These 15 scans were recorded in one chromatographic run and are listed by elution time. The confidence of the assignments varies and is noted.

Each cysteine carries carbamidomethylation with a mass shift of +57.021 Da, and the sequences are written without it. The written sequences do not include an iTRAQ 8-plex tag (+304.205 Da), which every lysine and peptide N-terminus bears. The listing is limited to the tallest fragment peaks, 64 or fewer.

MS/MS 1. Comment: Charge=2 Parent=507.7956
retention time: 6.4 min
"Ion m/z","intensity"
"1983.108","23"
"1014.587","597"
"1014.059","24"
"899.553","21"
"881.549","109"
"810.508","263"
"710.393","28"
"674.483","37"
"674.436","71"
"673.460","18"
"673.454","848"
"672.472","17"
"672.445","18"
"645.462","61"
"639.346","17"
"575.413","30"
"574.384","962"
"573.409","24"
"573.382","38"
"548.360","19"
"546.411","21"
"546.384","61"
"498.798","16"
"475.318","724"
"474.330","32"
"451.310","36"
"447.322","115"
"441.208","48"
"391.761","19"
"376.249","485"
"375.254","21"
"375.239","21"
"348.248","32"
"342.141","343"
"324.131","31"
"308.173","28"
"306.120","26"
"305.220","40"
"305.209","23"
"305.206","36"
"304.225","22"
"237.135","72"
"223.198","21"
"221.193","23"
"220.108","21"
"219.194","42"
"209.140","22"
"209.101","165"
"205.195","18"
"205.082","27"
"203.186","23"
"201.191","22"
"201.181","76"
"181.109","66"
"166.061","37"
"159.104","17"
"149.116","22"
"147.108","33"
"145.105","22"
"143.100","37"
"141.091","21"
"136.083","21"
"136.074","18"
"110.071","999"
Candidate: AVVVHAD, 99%
Modified residues: only the fixed ones
Chemical formula: C38[13C]7H75N12[15N]O13
Theoretical neutral mass: 1013.5812 Da
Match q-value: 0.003
Precursor neutral mass: 1013.577 Da
Cleavage: one end was not made by the enzyme
Ion assignments:
y(2): 205.082
y(3): 342.141
y(4): 441.208
y(6): 639.346
b(1): 376.249
b(2): 475.318
b(3): 574.384
b(4): 673.454
b(5): 810.508
b(6): 881.549
y(3)-H2O: 324.131
a(2): 447.322
a(3): 546.384
a(4): 645.462
precursor-H2O++: 498.798
precursor: 1014.587
int(HA-CO): 181.109
int(HA): 209.101
int(VH-CO): 209.140
int(VH): 237.135
int(VHA): 308.173
Imm-H: 110.071

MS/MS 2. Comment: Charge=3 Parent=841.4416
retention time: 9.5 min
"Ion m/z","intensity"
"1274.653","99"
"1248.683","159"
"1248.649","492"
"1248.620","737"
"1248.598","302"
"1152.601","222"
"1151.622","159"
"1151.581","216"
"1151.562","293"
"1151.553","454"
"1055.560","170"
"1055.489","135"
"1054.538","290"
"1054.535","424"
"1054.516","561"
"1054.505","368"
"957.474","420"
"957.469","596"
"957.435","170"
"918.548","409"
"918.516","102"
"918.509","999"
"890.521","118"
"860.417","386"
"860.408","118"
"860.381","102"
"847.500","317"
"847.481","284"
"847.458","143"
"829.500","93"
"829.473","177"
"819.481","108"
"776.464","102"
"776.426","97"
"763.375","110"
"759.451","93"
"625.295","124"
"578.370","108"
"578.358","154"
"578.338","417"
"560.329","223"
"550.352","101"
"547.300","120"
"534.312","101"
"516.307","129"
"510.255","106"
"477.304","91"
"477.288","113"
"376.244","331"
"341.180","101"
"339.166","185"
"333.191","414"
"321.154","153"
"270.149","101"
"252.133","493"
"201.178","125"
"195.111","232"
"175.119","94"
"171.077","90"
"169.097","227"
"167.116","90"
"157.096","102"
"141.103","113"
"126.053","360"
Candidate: ATTPTAAPATSPPPPPSEVDASR, 99%
Modified residues: only the fixed ones
Chemical formula: C102[13C]7H176N29[15N]O38
Theoretical neutral mass: 2521.2967 Da
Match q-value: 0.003
Precursor neutral mass: 2521.303 Da
Cleavage: one end was not made by the enzyme
Ion assignments:
y(1): 175.119
y(3): 333.191
y(8): 860.408
y(9): 957.469
y(10): 1054.516
y(11): 1151.562
y(12): 1248.620
b(1): 376.244
b(2): 477.304
b(3): 578.338
b(6): 847.481
b(7): 918.516
b(3)-H2O: 560.329
b(6)-H2O: 829.473
a(3): 550.352
a(6): 819.481
a(7): 890.521
int(PTAA): 341.180
int(PPSEV): 510.255

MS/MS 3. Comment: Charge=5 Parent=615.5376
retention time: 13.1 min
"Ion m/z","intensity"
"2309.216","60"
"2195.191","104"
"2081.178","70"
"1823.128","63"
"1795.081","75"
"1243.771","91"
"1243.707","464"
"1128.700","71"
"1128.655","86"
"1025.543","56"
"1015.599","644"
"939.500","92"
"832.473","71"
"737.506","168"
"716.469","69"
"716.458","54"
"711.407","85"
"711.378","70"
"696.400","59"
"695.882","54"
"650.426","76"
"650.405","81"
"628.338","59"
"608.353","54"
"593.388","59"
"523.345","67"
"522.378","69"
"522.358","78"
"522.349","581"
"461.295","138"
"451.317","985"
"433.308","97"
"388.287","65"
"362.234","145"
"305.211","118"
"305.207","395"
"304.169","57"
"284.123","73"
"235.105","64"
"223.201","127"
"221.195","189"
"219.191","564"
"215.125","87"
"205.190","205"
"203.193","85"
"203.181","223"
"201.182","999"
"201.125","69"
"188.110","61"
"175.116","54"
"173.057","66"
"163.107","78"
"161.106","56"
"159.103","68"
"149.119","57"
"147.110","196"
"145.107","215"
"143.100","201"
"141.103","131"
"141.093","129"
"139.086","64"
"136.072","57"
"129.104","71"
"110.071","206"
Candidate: KYDLN(deam)FKEENNN(deam)GAAK, 55%; KYDLN(deam)FKEENN(deam)NGAAK, 15%; KYDLN(deam)FKEEN(deam)NNGAAK, 15%; KYDLN(deam)FKEENNNGAAK picked at isotope +1, 10%
Precursor neutral mass: 3072.652 Da
Ion assignments (best match):
y(1): 451.317
y(2): 522.358
y(3): 593.388
y(4): 650.405
b(1): 737.506
b(3): 1015.599
b(4): 1128.700
b(5): 1243.707
b(6)++: 695.882
b(7)+++: 608.353
b(9): 2081.178
b(10): 2195.191
b(11): 2309.216
y(1)-H2O: 433.308
Imm-Y: 136.072
tag ion: 305.211

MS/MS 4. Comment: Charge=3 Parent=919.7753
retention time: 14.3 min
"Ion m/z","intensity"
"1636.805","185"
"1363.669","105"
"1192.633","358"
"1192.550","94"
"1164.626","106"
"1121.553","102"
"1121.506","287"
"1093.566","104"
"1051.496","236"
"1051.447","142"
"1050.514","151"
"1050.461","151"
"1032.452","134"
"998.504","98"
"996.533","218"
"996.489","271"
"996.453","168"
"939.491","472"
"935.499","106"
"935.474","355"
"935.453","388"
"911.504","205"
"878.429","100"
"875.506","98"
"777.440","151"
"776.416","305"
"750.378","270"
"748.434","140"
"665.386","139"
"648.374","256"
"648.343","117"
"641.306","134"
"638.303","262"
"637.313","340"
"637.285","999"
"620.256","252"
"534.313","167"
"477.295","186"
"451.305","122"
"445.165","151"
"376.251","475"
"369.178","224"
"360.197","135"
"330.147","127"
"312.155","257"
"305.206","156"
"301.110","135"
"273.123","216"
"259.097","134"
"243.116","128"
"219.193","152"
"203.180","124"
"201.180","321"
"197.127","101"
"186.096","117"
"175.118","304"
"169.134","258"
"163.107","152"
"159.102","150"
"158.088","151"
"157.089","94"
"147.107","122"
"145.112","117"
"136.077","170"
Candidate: ATGNQYGPVDSGNAAN(deam)GQIPSYDR, 90%
Modified residues: deamidation on N16
Chemical formula: C109[13C]7H177N34[15N]O43
Theoretical neutral mass: 2756.2945 Da
Precursor neutral mass: 2756.304 Da
Ion assignments:
y(1): 175.118
y(5): 637.285
y(6): 750.378
y(7): 878.429
y(8): 935.453
y(9): 1050.461
y(10): 1121.506
y(11): 1192.550
b(1): 376.251
b(2): 477.295
b(3): 534.313
b(4): 648.374
b(5): 776.416
b(6): 939.491
b(7): 996.489
b(8): 1093.566
b(9): 1192.633
b(14): 1636.805
y(2)-NH3: 273.123
y(5)-NH3: 620.256
y(9)-H2O: 1032.452
a(9): 1164.626
int(PV-CO): 169.134
int(PV): 197.127
int(N(deam)GQ): 301.110
int(PVD): 312.155
Imm-Y: 136.077

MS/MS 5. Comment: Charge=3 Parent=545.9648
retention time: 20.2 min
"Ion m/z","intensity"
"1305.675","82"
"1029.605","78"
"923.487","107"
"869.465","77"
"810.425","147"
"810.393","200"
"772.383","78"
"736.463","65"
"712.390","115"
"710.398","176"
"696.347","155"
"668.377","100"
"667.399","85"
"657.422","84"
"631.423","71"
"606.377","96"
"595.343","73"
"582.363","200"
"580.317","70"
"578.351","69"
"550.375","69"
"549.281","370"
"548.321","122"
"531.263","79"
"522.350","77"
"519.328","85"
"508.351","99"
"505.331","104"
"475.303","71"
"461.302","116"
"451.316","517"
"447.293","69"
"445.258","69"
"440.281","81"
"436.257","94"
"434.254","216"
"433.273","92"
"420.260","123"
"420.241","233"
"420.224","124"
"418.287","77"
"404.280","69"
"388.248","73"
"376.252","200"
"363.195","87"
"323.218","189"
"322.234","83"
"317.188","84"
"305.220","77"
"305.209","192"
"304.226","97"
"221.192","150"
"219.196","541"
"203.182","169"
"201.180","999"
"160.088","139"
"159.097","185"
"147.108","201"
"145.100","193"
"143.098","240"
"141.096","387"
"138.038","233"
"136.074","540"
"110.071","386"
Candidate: DEFNLEMK picked at isotope +2, 99%
Modified residues: only the fixed ones
Chemical formula: C58[13C]14H116N16[15N]2O22S
Theoretical neutral mass: 1632.8643 Da
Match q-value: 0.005
Precursor neutral mass: 1634.873 Da (M+2 peak)
Ion assignments:
y(1): 451.316
y(2): 582.363
b(1): 420.241
b(2): 549.281
b(3): 696.347
b(4): 810.393
b(5): 923.487
b(2)-H2O: 531.263

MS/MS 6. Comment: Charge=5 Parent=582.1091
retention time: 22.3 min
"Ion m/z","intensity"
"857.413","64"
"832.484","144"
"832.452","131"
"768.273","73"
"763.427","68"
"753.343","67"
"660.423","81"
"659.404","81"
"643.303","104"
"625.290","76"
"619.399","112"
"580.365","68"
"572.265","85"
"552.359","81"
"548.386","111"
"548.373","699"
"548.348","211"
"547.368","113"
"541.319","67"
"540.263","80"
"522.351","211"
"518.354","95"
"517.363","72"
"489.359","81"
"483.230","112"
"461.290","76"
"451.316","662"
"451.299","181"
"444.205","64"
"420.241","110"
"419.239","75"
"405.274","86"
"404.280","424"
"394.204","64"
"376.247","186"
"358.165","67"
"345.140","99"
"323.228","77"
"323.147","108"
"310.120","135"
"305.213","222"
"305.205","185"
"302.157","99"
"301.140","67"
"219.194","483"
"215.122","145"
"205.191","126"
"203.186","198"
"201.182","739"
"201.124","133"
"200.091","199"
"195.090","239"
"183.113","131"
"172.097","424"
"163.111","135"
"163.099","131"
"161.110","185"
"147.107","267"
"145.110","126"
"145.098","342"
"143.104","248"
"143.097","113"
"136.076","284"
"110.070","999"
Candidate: VIAEDLHGDLDDDIGHQVHAK picked at isotope +1, 25%; VIAEDLHGDLDDDIGHQ(deam)VHAK, 5%
Precursor neutral mass: 2905.509 Da (M+1 peak)
Ion assignments (best match):
y(1): 451.316
y(2): 522.351
y(3): 659.404
b(1): 404.280
b(2): 517.363
int(GHQ): 323.147
Imm-H: 110.070
tag ion: 305.213

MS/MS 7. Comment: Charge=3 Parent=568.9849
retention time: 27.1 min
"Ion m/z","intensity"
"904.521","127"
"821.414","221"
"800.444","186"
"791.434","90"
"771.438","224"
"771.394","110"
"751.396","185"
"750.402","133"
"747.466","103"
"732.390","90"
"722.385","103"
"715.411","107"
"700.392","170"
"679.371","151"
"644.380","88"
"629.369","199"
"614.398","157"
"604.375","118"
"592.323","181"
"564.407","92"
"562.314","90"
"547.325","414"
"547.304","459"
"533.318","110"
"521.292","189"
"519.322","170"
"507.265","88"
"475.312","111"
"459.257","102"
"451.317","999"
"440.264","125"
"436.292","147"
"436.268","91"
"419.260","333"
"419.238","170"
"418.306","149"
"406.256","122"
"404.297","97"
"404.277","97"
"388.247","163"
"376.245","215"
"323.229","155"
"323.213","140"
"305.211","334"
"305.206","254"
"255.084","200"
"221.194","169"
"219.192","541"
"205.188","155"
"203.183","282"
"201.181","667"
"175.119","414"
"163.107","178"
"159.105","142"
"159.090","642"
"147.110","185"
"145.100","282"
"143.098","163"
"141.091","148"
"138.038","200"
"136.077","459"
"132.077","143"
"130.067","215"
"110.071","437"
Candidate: TN(deam)ASAALAAGIFHR, 99%
Modified residues: deamidation on N2
Chemical formula: C68[13C]7H121N22[15N]O22
Theoretical neutral mass: 1703.9262 Da
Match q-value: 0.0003
Precursor neutral mass: 1703.933 Da
Ion assignments:
y(1): 175.119
y(6): 700.392
y(7): 771.438
b(1): 406.256
b(2): 521.292
b(3): 592.323
b(5): 750.402
b(6): 821.414
b(5)-H2O: 732.390
Imm-H: 110.071
tag ion: 305.211

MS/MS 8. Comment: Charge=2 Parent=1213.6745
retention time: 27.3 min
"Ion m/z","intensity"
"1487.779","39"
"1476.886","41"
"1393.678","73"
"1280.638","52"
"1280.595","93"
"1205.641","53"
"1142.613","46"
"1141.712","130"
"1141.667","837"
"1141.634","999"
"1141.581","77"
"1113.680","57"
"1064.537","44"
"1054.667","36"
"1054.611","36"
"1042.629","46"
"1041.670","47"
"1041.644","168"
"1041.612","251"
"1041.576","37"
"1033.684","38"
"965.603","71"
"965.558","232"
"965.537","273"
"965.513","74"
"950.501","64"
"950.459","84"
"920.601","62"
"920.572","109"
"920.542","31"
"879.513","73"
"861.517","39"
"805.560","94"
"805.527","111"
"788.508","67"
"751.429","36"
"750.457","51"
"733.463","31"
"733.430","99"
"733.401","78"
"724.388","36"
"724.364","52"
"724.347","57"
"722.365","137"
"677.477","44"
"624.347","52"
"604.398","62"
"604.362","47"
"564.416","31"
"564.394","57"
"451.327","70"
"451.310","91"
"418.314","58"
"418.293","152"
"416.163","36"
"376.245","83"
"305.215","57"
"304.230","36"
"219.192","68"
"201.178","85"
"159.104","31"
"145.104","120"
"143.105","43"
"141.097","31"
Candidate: ASSGDLDNTDIIN(deam)QILK, 65%; ASSGDLDNTDIINQILK picked at isotope +1, 20%
Precursor neutral mass: 2425.334 Da
Ion assignments (best match):
y(1): 451.310
y(2): 564.394
y(3): 677.477
y(4): 805.560
y(5): 920.572
y(10): 1476.886
b(1): 376.245
b(5): 722.365
b(7): 950.459
b(8): 1064.537
b(10): 1280.595
b(11): 1393.678
y(4)-NH3: 788.508
tag ion: 305.215

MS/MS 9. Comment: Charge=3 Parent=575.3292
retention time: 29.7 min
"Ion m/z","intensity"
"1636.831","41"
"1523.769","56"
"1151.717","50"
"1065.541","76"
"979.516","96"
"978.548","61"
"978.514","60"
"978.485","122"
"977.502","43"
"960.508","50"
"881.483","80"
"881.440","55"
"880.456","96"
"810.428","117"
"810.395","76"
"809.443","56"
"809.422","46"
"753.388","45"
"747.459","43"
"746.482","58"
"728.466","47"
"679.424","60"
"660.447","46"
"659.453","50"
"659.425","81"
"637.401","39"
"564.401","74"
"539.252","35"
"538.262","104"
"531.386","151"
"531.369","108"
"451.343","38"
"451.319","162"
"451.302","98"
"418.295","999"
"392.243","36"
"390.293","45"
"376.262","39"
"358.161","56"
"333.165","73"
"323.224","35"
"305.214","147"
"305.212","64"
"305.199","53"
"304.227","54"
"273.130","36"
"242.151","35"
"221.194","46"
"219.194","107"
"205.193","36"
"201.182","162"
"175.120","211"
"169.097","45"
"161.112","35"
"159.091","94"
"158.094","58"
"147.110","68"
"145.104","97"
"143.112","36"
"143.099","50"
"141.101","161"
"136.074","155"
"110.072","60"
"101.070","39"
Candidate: LIQSPAGTLTFDR picked at isotope +1, 99%
Modified residues: only the fixed ones
Chemical formula: C70[13C]7H127N20[15N]O23
Theoretical neutral mass: 1721.9619 Da
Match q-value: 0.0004
Precursor neutral mass: 1722.966 Da (M+1 peak)
Ion assignments:
y(1): 175.120
y(4): 538.262
y(7): 809.422
y(8): 880.456
y(9): 977.502
b(1): 418.295
b(2): 531.386
b(4): 746.482
y(1)-NH3: 158.094
b(4)-H2O: 728.466
Imm-Q: 101.070
tag ion: 305.214
y(7) iso1: 810.428

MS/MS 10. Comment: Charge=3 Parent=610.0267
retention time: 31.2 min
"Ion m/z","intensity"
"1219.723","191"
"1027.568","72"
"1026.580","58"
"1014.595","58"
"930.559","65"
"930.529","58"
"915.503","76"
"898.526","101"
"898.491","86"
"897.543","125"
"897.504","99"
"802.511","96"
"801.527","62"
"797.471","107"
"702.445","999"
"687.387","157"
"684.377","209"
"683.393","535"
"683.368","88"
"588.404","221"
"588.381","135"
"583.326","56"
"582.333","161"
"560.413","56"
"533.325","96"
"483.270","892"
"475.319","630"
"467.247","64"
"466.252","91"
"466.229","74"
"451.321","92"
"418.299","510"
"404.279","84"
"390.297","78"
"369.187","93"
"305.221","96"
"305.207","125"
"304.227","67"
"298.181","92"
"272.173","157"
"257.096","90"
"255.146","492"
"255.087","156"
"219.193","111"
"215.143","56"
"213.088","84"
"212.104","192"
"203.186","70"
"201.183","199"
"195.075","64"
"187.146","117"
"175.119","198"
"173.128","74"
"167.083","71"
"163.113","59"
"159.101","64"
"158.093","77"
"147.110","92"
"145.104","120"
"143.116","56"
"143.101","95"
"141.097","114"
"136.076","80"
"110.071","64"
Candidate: LGLNVETITVPNPR picked at isotope +1, 99%
Modified residues: only the fixed ones
Chemical formula: C74[13C]7H139N22[15N]O24
Theoretical neutral mass: 1826.0569 Da
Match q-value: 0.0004
Precursor neutral mass: 1827.058 Da (M+1 peak)
Ion assignments:
y(1): 175.119
y(2): 272.173
y(4): 483.270
y(5): 582.333
y(6): 683.393
b(1): 418.299
b(2): 475.319
b(3): 588.404
b(4): 702.445
b(5): 801.527
b(6): 930.559
y(1)-NH3: 158.093
y(2)-NH3: 255.146
y(3)-NH3: 369.187
b(7)-NH3: 1014.595
a(1): 390.297
a(3): 560.413
int(PN): 212.104

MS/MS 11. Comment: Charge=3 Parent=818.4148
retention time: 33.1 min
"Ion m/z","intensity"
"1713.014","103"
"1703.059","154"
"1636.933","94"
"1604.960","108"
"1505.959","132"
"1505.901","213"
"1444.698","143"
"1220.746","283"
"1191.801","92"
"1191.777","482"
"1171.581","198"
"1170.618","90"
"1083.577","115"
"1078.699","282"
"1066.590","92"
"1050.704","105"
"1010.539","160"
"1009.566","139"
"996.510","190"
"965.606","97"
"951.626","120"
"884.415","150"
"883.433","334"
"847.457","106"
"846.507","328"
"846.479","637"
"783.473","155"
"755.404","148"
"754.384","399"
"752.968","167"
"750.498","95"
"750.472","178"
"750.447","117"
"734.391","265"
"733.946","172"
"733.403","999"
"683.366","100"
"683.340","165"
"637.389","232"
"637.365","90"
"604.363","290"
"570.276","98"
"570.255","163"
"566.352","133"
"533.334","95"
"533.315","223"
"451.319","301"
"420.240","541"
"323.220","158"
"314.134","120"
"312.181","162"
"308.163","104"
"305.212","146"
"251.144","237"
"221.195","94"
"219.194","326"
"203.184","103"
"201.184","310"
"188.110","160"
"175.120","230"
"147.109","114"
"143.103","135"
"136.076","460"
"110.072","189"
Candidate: DIAELYGSESSLEAIEEHR picked at isotope +1, 99%
Modified residues: only the fixed ones
Chemical formula: C98[13C]7H166N27[15N]O39
Theoretical neutral mass: 2451.2072 Da
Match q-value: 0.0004
Precursor neutral mass: 2452.223 Da (M+1 peak)
Ion assignments:
y(1): 175.120
y(2): 312.181
y(4): 570.255
y(5): 683.340
y(6): 754.384
y(7): 883.433
y(8): 996.510
b(1): 420.240
b(2): 533.315
b(3): 604.363
b(4): 733.403
b(5): 846.479
b(6): 1009.566
b(7): 1066.590
Imm-H: 110.072
Imm-Y: 136.076
tag ion: 305.212

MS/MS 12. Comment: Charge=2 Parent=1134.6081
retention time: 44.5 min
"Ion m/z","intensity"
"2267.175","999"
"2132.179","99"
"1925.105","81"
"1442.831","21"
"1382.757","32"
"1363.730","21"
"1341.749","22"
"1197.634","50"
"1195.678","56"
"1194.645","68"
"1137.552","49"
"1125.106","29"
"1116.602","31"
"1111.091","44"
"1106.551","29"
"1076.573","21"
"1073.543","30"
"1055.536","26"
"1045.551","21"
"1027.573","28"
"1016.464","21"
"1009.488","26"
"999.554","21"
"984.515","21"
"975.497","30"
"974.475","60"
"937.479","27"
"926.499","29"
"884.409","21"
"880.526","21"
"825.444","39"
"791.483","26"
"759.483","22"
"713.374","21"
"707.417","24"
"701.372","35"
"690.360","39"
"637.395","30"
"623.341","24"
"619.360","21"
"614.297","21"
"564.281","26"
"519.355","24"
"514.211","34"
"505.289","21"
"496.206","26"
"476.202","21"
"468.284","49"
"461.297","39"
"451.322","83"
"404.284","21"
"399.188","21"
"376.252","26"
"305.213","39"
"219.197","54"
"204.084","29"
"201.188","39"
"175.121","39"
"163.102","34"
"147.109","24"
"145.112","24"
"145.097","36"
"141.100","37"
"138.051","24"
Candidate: AENALTLLYGSEPIGMQR picked at isotope +1, 75%
Precursor neutral mass: 2267.202 Da (M+1 peak)
Ion assignments:
y(1): 175.121
y(6): 701.372
y(9): 974.475
y(10): 1137.552
y(12): 1363.730
b(1): 376.252
b(2): 505.289
b(4): 690.360
y(17)-H2O++: 937.479
precursor-H2O++: 1125.106
tag ion: 305.213

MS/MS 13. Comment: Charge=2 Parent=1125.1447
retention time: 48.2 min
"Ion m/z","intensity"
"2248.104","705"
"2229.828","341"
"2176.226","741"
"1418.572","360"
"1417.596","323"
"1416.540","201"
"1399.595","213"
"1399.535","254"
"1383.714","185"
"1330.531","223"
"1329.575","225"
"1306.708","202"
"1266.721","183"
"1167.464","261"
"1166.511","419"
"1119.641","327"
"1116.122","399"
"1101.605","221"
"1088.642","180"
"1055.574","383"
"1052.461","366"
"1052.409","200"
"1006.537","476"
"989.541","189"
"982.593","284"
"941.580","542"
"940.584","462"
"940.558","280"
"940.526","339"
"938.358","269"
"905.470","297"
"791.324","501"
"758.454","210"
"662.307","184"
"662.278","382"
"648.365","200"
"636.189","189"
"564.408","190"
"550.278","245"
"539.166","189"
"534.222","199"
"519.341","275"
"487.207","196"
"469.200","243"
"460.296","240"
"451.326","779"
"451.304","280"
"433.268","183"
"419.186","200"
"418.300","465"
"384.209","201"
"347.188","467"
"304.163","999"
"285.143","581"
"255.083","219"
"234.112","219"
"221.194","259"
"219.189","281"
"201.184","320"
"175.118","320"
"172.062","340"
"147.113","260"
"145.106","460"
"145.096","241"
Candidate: ITEEGATLFSPFSLK picked at isotope +1, 99%
Modified residues: only the fixed ones
Chemical formula: C90[13C]14H166N22[15N]2O30
Theoretical neutral mass: 2247.2612 Da
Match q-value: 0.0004
Precursor neutral mass: 2248.275 Da (M+1 peak)
Ion assignments:
y(1): 451.326
y(2): 564.408
y(6): 982.593
b(1): 418.300
b(2): 519.341
b(7): 1006.537
b(8): 1119.641
b(9): 1266.721
b(8)-H2O: 1101.605
precursor-NH3++: 1116.122

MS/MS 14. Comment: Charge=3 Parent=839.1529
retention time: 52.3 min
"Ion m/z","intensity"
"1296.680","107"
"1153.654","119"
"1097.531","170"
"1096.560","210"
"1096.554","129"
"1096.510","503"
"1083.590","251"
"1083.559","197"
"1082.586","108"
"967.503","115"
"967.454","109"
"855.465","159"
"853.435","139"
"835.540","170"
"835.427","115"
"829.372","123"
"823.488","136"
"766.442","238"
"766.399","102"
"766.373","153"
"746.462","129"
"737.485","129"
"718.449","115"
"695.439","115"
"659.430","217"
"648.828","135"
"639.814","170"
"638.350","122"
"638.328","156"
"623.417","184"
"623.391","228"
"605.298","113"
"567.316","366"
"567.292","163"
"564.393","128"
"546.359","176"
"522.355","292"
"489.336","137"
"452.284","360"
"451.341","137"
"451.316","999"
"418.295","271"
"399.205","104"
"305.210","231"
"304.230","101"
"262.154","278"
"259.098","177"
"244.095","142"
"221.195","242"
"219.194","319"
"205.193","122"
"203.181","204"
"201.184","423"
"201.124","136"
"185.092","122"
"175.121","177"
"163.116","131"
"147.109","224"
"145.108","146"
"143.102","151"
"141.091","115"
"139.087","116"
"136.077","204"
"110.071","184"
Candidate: FN(deam)AQSNELSAITVVLTAK, 98%
Modified residues: deamidation on N2
Chemical formula: C98[13C]14H187N27[15N]2O35
Theoretical neutral mass: 2514.4155 Da
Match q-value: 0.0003
Precursor neutral mass: 2514.437 Da
Ion assignments:
y(1): 451.316
y(2): 522.355
y(3): 623.391
y(5): 835.540
b(1): 452.284
b(2): 567.316
b(3): 638.350
b(4): 766.399
b(5): 853.435
b(7): 1096.510
y(13)-NH3++: 823.488
b(5)-H2O: 835.427
tag ion: 305.210

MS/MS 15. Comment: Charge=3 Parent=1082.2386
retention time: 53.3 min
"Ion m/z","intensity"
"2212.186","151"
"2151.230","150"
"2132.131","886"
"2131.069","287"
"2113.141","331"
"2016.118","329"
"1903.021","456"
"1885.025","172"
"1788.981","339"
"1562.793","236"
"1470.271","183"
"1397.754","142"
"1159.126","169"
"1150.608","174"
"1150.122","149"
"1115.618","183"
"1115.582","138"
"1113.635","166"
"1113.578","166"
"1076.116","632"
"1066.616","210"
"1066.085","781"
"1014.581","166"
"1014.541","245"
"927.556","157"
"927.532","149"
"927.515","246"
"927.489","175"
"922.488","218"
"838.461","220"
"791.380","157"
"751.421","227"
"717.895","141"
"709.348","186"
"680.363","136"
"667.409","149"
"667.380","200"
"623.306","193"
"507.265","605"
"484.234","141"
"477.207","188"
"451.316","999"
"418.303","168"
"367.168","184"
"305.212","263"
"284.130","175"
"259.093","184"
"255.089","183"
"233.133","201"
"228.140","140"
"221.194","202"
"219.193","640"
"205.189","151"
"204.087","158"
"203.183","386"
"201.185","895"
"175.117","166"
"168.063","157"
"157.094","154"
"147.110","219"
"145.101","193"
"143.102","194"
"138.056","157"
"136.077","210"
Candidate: SDNSTINRLEQLLNLDVSPYTDK picked at isotope +1, 90%
Modified residues: only the fixed ones
Chemical formula: C126[13C]14H231N37[15N]2O48
Theoretical neutral mass: 3242.7244 Da
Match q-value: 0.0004
Precursor neutral mass: 3243.694 Da (M+1 peak)
Ion assignments:
y(1): 451.316
y(3): 667.380
y(5): 927.515
y(6): 1014.541
b(2): 507.265
b(6): 922.488
b(11): 1562.793
b(12)++: 838.461
b(13): 1788.981
b(14): 1903.021
b(15): 2016.118
b(16)++: 1066.085
b(17)++: 1115.618
b(18)++: 1159.126
b(5)-H2O: 791.380
b(14)-H2O: 1885.025
b(16)-H2O: 2113.141
b(17)-H2O: 2212.186
b(18)-H2O++: 1150.122
b(18)-NH3++: 1150.608
Imm-Y: 136.077
tag ion: 305.212

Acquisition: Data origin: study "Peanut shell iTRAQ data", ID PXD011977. Taxonomy: Arachis hypogaea. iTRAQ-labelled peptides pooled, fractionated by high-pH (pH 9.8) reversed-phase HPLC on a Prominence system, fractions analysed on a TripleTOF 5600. Recorded for this sample: run type: fraction series; material: shell; extract: high-pH reversed-phase peptide fraction; itraq channels: mixed treatment conditions. Peptides were generated by digestion with trypsin. Acquisition was done on TripleTOF 5600.